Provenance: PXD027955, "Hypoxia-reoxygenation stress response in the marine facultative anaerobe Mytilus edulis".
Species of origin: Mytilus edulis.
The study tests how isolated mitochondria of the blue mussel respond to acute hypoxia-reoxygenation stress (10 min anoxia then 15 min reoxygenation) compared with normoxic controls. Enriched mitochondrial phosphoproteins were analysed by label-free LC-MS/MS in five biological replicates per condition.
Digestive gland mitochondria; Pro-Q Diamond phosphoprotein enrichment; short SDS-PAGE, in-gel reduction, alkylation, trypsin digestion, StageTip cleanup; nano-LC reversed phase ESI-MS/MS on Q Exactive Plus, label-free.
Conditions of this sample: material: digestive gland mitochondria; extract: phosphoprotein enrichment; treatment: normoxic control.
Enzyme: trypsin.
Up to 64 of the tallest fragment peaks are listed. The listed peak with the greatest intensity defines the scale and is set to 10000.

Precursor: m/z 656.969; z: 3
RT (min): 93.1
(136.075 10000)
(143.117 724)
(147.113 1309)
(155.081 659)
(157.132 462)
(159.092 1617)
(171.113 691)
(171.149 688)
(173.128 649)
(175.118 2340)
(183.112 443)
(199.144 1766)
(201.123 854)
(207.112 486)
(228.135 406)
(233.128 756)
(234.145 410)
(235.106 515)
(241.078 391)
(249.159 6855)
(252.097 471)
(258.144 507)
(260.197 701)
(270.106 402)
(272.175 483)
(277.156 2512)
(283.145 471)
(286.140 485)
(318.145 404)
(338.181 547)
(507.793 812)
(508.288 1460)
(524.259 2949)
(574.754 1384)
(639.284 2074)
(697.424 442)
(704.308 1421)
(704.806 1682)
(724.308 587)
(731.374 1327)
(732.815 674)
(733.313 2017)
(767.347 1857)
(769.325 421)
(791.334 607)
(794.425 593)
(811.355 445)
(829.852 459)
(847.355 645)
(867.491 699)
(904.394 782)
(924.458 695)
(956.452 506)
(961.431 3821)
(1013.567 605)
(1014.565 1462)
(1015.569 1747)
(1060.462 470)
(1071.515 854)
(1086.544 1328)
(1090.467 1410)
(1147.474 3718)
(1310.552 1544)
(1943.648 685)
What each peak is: 136.075 (Imm-Y), 155.081 (int(GP)), 159.092 (Imm-W), 175.118 (y1), 249.159 (a2), 270.106 (int(DGP)), 277.156 (b2), 286.140 (int(LDG)), 318.145 (int(GPY)), 338.181 (y2), 524.259 (y3), 639.284 (y4), 704.308 (y11++), 704.806 (y11++ isotope), 724.308 (y12-NH3++), 732.815 (y12++), 767.347 (y5), 904.394 (y6), 961.431 (y7), 1090.467 (y8), 1147.474 (y9), 1310.552 (y10)
Likeliest peptide: LYLDGPYGEGHQDWYR (confident, 99%)
Modifications: none; Formula: C91H121N23O27; Theoretical neutral mass: 1967.8802 Da; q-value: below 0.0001; Protein: DUOX (MEDL_49121, A0A8S3TS27); Location: 864-879